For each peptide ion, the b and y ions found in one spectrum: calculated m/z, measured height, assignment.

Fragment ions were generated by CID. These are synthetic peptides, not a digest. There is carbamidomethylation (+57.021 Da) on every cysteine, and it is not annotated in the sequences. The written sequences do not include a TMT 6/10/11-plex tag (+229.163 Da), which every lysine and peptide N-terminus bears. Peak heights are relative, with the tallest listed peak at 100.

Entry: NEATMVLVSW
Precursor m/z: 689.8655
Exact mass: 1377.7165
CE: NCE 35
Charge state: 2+
(205.097 3) = y1
(292.129 38) = y2
(391.198 7) = y3
(473.256 2) = b2
(504.282 16) = y4
(544.293 100) = b3
(603.350 5) = y5
(645.341 7) = b4
(734.391 2) = y6
(776.381 6) = b5
(835.438 1) = y7
(875.449 27) = b6
(988.534 25) = b7
(1035.518 1) = y9
(1087.602 72) = b8
(1174.634 5) = b9
//

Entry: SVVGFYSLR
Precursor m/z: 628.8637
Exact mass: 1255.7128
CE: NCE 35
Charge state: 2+
(288.203 7) = y2
(317.202 47) = b1
(343.187 5) = y5²⁺
(375.235 6) = y3
(416.271 51) = b2
(470.766 2) = y8²⁺
(515.339 49) = b3
(538.298 9) = y4
(572.361 43) = b4
(685.367 9) = y5
(719.429 100) = b5
(742.388 80) = y6
(841.457 92) = y7
(882.492 69) = b6
(940.525 57) = y8
(969.524 70) = b7
(1082.608 25) = b8
//

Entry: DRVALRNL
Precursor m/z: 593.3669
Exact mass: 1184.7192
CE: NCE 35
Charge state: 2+
(345.197 18) = b1
(392.748 1) = b5²⁺
(402.246 2) = y3
(421.272 34) = y7²⁺
(470.798 28) = b6²⁺
(501.298 6) = b2
(515.330 13) = y4
(527.820 100) = b7²⁺
(671.404 1) = b4
(685.436 7) = y6
(784.488 2) = b5
(841.537 16) = y7
(940.589 1) = b6
//

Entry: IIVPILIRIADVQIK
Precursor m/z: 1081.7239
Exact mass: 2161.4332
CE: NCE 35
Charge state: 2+
(343.254 8) = b1
(376.276 13) = y1
(456.338 29) = b2
(489.360 10) = y2
(508.321 1) = y7²⁺
(555.407 28) = b3
(586.372 7) = y8²⁺
(617.418 5) = y3
(630.952 1) = b9²⁺
(652.460 2) = b4
(666.471 2) = b10²⁺
(699.456 9) = y10²⁺
(716.487 78) = y4
(723.984 8) = b11²⁺
(755.998 4) = y11²⁺
(765.544 10) = b5
(773.518 4) = b12²⁺
(804.524 17) = y12²⁺
(831.514 10) = y5
(837.548 14) = b13²⁺
(854.058 5) = y13²⁺
(878.628 13) = b6
(894.090 21) = b14²⁺
(902.551 3) = y6
(910.600 5) = y14²⁺
(991.712 6) = b7
(1015.635 19) = y7
(1147.813 4) = b8
(1171.736 2) = y8
(1284.820 2) = y9
(1331.934 9) = b10
(1397.904 7) = y10
(1446.961 100) = b11
(1510.988 4) = y11
(1546.029 11) = b12
(1608.041 48) = y12
(1674.088 7) = b13
(1707.109 9) = y13
(1787.172 18) = b14
(1820.193 10) = y14
//

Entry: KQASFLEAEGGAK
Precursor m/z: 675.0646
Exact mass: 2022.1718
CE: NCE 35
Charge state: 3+
(358.247 2) = b2²⁺
(376.276 12) = y1
(393.766 4) = b3²⁺
(437.282 10) = b4²⁺
(447.313 8) = y2
(502.285 2) = y8²⁺
(504.334 17) = y3
(510.816 30) = b5²⁺
(561.356 52) = y4
(567.358 37) = b6²⁺
(587.428 2) = b1
(631.879 100) = b7²⁺
(667.398 22) = b8²⁺
(690.398 21) = y5
(718.883 2) = y12²⁺
(731.919 59) = b9²⁺
(760.430 26) = b10²⁺
(761.435 32) = y6
(788.940 11) = b11²⁺
(824.459 8) = b12²⁺
(873.556 3) = b4
(890.478 12) = y7
(1003.562 4) = y8
(1020.624 2) = b5
(1133.708 2) = b6
(1150.631 1) = y9
(1262.751 2) = b7
//

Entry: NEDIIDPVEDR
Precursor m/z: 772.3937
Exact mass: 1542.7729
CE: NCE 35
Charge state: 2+
(290.146 5) = y2
(344.213 1) = b1
(473.256 3) = b2
(588.283 17) = b3
(615.310 100) = y5
(701.367 4) = b4
(730.337 1) = y6
(814.451 5) = b5
(843.421 1) = y7
(929.478 93) = b6
(956.505 9) = y8
(1071.532 3) = y9
(1125.599 1) = b8
(1254.641 3) = b9
(1369.668 4) = b10
//

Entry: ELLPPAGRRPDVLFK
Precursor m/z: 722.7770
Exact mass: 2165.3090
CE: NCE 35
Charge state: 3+
(359.213 22) = b1
(376.276 21) = y1
(472.297 36) = b2
(474.292 2) = y6²⁺
(523.344 18) = y2
(532.327 9) = b8²⁺
(552.342 14) = y7²⁺
(585.381 64) = b3
(610.377 36) = b9²⁺
(630.393 3) = y8²⁺
(636.428 21) = y3
(658.904 17) = y9²⁺
(682.434 9) = b4
(694.422 16) = y10²⁺
(716.417 47) = b11²⁺
(735.497 100) = y4
(742.949 5) = y11²⁺
(765.951 10) = b12²⁺
(779.486 1) = b5
(791.475 89) = y12²⁺
(822.493 7) = b13²⁺
(848.017 20) = y13²⁺
(850.524 5) = y5
(896.028 16) = b14²⁺
(904.559 43) = y14²⁺
(907.545 1) = b7
(947.576 34) = y6
(1063.646 3) = b8
(1103.677 4) = y7
//

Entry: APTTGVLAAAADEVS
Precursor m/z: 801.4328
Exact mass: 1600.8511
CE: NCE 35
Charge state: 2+
(301.207 30) = b1
(520.225 20) = y5
(591.262 40) = y6
(600.355 10) = b4
(662.299 30) = y7
(733.336 20) = y8
(756.445 40) = b6
(846.420 20) = y9
(869.529 30) = b7
(940.567 50) = b8
(1011.604 100) = b9
(1082.641 60) = b10
(1153.678 30) = b11
(1301.658 30) = y14
//

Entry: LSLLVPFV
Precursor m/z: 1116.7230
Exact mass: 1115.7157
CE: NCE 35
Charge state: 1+
(430.286 3) = b2
(543.370 12) = b3
(656.454 40) = b4
(755.523 100) = b5
(999.644 7) = b7
//